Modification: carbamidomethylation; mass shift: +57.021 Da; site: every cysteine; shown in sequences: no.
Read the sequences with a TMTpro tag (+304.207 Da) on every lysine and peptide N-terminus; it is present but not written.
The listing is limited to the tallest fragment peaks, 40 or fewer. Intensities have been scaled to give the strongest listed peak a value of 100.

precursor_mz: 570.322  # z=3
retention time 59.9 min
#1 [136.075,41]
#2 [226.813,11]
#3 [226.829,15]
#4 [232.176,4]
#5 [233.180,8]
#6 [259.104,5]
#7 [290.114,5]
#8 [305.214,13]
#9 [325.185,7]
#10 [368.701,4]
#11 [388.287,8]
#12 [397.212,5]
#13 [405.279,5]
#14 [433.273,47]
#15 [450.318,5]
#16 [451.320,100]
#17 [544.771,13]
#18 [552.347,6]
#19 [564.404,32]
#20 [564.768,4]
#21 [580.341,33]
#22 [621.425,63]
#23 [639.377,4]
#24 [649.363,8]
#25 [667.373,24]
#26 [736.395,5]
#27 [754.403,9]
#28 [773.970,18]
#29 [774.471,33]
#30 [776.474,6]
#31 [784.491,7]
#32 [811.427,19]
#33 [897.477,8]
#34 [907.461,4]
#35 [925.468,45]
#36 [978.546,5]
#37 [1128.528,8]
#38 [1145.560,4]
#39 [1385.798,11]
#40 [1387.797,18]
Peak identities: 136.075 is imm. Y; 259.104 is internal SGN; 305.214 is whole tag; 405.279 is a1; 433.273 is b1; 451.320 is y1; 552.347 is a2; 564.404 is y2; 580.341 is b2; 621.425 is y3; 639.377 is a3; 649.363 is b3-18; 667.373 is b3; 736.395 is b4-18; 754.403 is b4; 784.491 is y4; 811.427 is b5; 897.477 is a6; 907.461 is b6-18; 925.468 is b6; 1128.528 is b8-17; 1145.560 is b8
Peptide call: QFSSGNYGLK
Reliability: confident, 99%
PTMs: only the fixed ones; Share of listed intensity explained: 73%; Bonds covered: 9 of 9; Protein match: Uncharacterized protein (Bd2443, Q6MKF1); Location: 114-123

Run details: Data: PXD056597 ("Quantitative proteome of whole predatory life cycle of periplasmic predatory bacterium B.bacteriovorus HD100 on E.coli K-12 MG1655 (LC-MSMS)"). Origin (species): Bdellovibrio bacteriovorus HD100. The sample: strain: HD100 and K-12 MG1655; material: cell pellet; genotype: wild type; medium: Ca/HEPES buffer. Protein cleavage by trypsin. Acquired on Orbitrap Fusion Lumos.